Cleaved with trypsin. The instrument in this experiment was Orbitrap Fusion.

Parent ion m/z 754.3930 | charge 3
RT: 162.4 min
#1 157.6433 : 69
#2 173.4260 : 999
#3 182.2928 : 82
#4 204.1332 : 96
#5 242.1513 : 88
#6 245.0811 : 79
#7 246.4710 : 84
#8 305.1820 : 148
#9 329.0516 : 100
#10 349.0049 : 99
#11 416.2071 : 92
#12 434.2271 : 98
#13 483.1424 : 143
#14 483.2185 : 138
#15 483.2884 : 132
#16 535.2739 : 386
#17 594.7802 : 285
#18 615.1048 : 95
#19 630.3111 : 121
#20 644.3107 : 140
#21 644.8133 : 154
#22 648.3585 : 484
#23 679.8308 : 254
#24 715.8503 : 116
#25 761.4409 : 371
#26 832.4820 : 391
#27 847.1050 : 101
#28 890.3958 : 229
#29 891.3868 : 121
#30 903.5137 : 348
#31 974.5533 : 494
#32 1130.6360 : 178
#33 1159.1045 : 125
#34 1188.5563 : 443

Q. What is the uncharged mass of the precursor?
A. By the relation M = (m/z − 1.00728) × 3, M is 2260.157 Da.

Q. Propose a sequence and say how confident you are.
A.
1) IADEEQGFLQGVAAALLTETGK	0.99

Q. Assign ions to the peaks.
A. 204.1332 y2 | 242.1513 internal LQ | 305.1820 y3 | 434.2271 y4 | 535.2739 y5 | 648.3585 y6 | 761.4409 y7 | 832.4820 y8 | 890.3958 b8 | 903.5137 y9 | 974.5533 y10 | 1130.6360 y12 | 1188.5563 b11

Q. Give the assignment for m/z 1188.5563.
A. The peak at m/z 1188.5563 comes from b11, that is, the first 11 residues (IADEEQGFLQG), charge 1+.